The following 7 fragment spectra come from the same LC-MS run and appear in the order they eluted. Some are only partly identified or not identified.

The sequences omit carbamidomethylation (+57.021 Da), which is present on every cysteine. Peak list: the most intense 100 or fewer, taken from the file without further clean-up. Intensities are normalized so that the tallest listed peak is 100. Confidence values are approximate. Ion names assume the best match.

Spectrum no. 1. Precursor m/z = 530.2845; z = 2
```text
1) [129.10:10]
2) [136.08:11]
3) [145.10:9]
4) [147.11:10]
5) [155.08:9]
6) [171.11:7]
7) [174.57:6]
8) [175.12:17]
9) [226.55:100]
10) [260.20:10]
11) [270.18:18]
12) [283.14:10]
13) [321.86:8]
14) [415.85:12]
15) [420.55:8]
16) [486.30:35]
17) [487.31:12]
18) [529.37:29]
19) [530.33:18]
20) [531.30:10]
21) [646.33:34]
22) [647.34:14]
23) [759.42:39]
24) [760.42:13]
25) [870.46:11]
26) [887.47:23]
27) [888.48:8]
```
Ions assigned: a2+ (145.10), b2-H2O+ (155.08), y1+ (175.12), b3-H2O+ (283.14), y4+ (486.30), y4+ 13C (487.31), y5+ (646.33), y5+ 13C (647.34), y6+ (759.42), y6+ 13C (760.42), y7-NH3+ (870.46), y7+ (887.47)
First choice: ATQLCPTLR
Certainty: high
Next best: none found

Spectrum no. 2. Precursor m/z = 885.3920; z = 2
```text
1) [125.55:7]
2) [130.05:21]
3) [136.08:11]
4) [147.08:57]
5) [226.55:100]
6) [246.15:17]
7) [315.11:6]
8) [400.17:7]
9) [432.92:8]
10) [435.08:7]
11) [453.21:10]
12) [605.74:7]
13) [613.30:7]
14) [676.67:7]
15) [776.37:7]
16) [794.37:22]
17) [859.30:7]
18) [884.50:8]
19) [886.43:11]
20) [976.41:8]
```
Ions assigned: y1-NH3+ (130.05), imm(Y) (136.08), y1+ (147.08), y2+ (246.15), b8-H2O+ (613.30), y8-H2O+ (776.37), y8+ (794.37), b11+ (976.41)
First choice: SGSASVAAANCPSGYGSVQ
Certainty: low
Next best: none found

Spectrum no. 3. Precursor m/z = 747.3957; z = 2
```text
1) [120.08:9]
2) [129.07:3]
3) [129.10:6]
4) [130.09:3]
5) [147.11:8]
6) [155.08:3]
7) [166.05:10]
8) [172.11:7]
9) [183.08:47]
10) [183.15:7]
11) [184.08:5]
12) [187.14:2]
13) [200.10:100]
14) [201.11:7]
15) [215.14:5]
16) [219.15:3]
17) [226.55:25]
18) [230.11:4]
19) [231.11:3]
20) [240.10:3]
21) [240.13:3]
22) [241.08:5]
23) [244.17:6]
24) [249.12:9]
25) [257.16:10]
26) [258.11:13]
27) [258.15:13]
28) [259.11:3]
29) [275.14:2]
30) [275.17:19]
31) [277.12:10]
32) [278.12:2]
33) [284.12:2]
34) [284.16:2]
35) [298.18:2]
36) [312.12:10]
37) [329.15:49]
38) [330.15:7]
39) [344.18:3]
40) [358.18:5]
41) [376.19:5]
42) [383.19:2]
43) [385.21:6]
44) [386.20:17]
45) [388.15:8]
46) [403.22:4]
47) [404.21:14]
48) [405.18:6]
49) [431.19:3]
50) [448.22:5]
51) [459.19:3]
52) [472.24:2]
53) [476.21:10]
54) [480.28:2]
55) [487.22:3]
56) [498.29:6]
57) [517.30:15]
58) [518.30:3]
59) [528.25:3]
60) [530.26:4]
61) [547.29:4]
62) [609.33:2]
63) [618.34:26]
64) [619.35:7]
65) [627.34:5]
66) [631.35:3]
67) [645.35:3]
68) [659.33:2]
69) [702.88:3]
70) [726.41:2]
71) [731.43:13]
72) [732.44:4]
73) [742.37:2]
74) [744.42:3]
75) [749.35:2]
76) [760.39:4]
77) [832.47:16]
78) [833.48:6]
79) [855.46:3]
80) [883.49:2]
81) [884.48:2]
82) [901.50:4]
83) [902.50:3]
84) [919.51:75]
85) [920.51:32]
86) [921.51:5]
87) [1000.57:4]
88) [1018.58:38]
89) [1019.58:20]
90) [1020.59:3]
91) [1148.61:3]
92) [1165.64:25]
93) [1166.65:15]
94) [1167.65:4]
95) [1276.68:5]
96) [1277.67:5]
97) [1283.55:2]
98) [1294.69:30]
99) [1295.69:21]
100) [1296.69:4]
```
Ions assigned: imm(F) (120.08), y1-H2O+ (129.10), y1-NH3+ (130.09), y1+ (147.11), a2+ (172.11), b2-NH3+ (183.08), b2-NH3+ 13C (184.08), internal TL-CO (187.14), b2+ (200.10), b2+ 13C (201.11), internal TL (215.14), internal QE-CO (230.11), internal QE-H2O (240.10), internal EF-CO (249.12), y2-H2O+ (257.16), internal QE (258.11), y2-NH3+ (258.15), internal EF-H2O (259.11), y2+ (275.17), internal EF (277.12), internal EF 13C (278.12), b3-NH3+ (312.12), b3+ (329.15), b3+ 13C (330.15), internal TLE (344.18), internal EFV-H2O (358.18), internal EFV (376.19), y3-H2O+ (386.20), internal STLT (403.22), y3+ (404.21), internal QEF (405.18), a4+ (448.22), b4-NH3+ (459.19), b4+ (476.21), y4+ (517.30), y4+ 13C (518.30), y5+ (618.34), y5+ 13C (619.35), y12-H2O++ (702.88), y6+ (731.43), y6+ 13C (732.44), y7+ (832.47), y7+ 13C (833.48), y8-H2O+ (901.50), y8-H2O+ 13C (902.50), y8+ (919.51), y8+ 13C (920.51), y8+ 13C2 (921.51), y9-H2O+ (1000.57), y9+ (1018.58), y9+ 13C (1019.58), y9+ 13C2 (1020.59), y10+ (1165.64), y10+ 13C (1166.65), y10+ 13C2 (1167.65), y11-H2O+ (1276.68), y11-H2O+ 13C (1277.67), y11+ (1294.69), y11+ 13C (1295.69), y11+ 13C2 (1296.69)
First choice: AQEFVSTLTLEQK
Certainty: high
Next best: none found

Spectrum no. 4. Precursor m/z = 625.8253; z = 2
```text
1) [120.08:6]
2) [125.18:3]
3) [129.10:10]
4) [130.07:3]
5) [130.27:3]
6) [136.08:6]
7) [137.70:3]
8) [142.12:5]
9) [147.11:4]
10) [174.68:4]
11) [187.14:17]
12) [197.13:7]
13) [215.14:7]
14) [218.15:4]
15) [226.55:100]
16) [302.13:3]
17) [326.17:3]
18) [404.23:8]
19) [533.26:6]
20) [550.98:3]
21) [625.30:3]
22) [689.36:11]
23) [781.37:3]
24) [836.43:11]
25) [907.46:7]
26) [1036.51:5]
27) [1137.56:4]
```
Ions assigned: imm(F) (120.08), y1-H2O+ (129.10), y1+ (147.11), a2+ (187.14), b2-H2O+ (197.13), b2+ (215.14), y2+ (218.15), internal TEA (302.13), b3-H2O+ (326.17), y3+ (404.23), y4+ (533.26), y6+ (689.36), y7+ (836.43), y8+ (907.46), y9+ (1036.51), y10+ (1137.56)
First choice: LTEAFGVEWAK
Certainty: high
Next best: none found

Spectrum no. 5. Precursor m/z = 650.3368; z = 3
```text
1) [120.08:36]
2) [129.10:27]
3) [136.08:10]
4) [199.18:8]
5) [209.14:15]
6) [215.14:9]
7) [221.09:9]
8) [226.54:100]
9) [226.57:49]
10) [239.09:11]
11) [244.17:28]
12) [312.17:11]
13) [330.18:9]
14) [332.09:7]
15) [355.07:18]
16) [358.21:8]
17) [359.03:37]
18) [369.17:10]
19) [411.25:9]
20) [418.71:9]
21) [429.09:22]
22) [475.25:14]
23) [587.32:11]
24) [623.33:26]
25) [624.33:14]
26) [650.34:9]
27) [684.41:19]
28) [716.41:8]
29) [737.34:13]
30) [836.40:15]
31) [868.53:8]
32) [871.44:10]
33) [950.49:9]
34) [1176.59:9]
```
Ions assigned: imm(F) (120.08), y5++ (312.17), y3+ (411.25), y5+ (623.33), y5+ 13C (624.33), y7+ (871.44), y10+ (1176.59)
First choice: TGM[Oxidation]QIILFSATFPDHVR
Certainty: fairly high
Next best: none found

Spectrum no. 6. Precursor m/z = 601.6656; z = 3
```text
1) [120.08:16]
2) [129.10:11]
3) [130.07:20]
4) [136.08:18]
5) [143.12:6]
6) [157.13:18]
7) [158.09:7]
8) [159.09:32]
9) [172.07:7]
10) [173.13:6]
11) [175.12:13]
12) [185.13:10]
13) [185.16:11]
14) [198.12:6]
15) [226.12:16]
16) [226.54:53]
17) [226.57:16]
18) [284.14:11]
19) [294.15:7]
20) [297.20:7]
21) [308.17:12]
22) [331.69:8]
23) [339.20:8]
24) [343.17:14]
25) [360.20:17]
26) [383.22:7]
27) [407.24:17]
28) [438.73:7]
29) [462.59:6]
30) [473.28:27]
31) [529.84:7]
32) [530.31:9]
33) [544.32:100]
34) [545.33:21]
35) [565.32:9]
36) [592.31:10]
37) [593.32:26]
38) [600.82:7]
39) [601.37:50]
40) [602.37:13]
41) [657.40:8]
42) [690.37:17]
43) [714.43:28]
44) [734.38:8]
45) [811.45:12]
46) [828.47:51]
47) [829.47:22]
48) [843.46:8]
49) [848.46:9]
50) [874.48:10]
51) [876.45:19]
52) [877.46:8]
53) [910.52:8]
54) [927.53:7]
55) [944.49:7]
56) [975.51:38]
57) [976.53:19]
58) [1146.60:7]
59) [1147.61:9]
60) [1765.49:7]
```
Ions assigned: a2+ (143.12), internal IA-CO (157.13), y1-NH3+ (158.09), imm(W) (159.09), internal NG (172.07), y1+ (175.12), internal IA (185.13), internal WP (284.14), internal GHV (294.15), b3+ (308.17), y3+ (360.20), b4+ (407.24), y4+ (473.28), y5+ (544.32), y5+ 13C (545.33), b5+ (593.32), y6+ (657.40), b6+ (690.37), y7+ (714.43), y8-NH3+ (811.45), y8+ (828.47), y8+ 13C (829.47), a7+ (848.46), b7+ (876.45), b7+ 13C (877.46), y9-NH3+ (910.52), y9+ (927.53), b8+ (975.51), b8+ 13C (976.53)
First choice: LGHVWPWVNGIALANR
Certainty: high
Next best: none found

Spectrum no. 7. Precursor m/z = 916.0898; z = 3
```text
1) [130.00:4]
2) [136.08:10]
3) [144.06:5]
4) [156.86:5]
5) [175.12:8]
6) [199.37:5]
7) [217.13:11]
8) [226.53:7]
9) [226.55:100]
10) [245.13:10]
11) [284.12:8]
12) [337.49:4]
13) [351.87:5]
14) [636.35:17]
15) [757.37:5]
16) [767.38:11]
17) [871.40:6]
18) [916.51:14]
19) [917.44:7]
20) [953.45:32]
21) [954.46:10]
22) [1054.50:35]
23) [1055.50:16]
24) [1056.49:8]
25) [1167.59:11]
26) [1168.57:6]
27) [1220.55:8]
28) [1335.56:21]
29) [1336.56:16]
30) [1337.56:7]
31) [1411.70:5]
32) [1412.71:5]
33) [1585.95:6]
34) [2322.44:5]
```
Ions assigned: imm(Y) (136.08), y1+ (175.12), internal PF-CO (217.13), internal PF (245.13), y6+ (636.35), b6+ (757.37), y7+ (767.38), b7+ (871.40), y9+ (953.45), y9+ 13C (954.46), y10+ (1054.50), y10+ 13C (1055.50), y11+ (1167.59), b10+ (1220.55), b11+ (1335.56), b11+ 13C (1336.56), b11+ 13C2 (1337.56), y13+ (1411.70)
First choice: WGRVEENYGEDPFLTGEMGAAYVR
Certainty: fairly high
Next best: none found

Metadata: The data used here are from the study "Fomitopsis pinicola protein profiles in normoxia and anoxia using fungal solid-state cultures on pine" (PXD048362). The sample analysed here came from Fomitopsis pinicola. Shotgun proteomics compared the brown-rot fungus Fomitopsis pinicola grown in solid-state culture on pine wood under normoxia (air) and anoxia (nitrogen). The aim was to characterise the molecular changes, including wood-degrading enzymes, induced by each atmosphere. The peptides come from proteins digested with trypsin. The experiment used Orbitrap Exploris 480 as its mass spectrometer.